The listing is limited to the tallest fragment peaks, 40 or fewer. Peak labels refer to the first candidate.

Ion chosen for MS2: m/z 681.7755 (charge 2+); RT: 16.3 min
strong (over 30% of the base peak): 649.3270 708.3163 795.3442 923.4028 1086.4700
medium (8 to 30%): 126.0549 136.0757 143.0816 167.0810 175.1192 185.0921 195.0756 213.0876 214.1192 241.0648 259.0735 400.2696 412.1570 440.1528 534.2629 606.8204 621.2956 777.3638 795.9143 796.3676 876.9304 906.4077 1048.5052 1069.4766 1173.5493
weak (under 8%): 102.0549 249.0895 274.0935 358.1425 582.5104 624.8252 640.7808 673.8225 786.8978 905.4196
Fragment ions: [(795.3442, "y7"), (923.4028, "y8"), (1086.4700, "y9"), (708.3163, "y6"), (259.0735, "b2-H2O"), (136.0757, "Y immonium"), (213.0876, "b2-CH4SO"), (412.1570, "a3"), (175.1192, "y1"), (440.1528, "b3"), (621.2956, "y5"), (249.0895, "a2"), (102.0549, "E immonium")]
Proposed peptide: (ac)-M(ox)SYQSSSTEER
Confidence: high, 99%
Modified residues: acetylation on the N-terminus and oxidation on M1
Chemical formula: C53H83N15O25S
Calculated mass: 1361.5405 Da
Precursor error: -3.0 ppm
Backbone bonds with an ion: 6 of 10
Protein match: Semenogelin-2 (SEMG2, Q02383)
Species: Homo sapiens
Precursor neutral mass: 1361.536 Da
Residues whose order the peaks leave open: M1-S2, S7-E10

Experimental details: The material is from Homo sapiens. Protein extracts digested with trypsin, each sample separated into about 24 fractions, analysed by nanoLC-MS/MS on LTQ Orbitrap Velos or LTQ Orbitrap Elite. Digestion: trypsin. The technique used to fragment the peptides was HCD.